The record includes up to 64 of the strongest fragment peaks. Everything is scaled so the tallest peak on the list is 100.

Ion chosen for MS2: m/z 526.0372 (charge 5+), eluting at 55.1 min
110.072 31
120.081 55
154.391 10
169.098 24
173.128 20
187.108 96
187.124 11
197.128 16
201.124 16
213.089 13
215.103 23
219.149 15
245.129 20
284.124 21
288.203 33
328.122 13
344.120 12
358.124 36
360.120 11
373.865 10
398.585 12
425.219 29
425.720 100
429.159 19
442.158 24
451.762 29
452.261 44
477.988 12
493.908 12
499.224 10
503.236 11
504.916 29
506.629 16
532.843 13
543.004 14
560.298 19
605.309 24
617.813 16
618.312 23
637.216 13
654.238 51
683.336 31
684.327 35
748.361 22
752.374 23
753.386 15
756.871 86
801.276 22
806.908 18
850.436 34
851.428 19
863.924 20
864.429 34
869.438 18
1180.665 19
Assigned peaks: 560.298 = y9 2+, 373.865 = y9 3+, 617.813 = y10 2+ +D, 683.336 = y11 2+ +M, 756.871 = y12 2+ +F, 504.916 = y12 3+, 863.924 = y14 2+ +DV, 442.158 = b4, 654.238 = b6 +PD, 801.276 = b7 +M(ox), 748.361 = y12-NH3 2+, 637.216 = b6-NH3, 110.072 = imm. H, 120.081 = imm. F, 618.312 = y10 2+ isotope, 864.429 = y14 2+ isotope
Possible identities: {"NPDDPDM(ox)VDVFMDHLDIDHNKK": "90%"}
Mods: oxidation on M7; Elemental formula: C111H168N30O40S2; Calculated mass: 2625.1476 Da; Matched intensity: 35%; Protein's organism: Homo sapiens; Precursor neutral mass: 2625.150 Da; Residues whose order the peaks leave open: N1-D4, P5-D6, D9-V10, H14-K22

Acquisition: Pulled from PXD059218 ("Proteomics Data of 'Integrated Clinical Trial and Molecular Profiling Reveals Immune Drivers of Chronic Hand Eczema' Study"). The sample comes from Homo sapiens. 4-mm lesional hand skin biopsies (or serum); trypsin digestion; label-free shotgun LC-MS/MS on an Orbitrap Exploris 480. Experimental condition: material: skin. Protease: trypsin. Spectra were acquired by HCD fragmentation; the instrument was Orbitrap Exploris 480.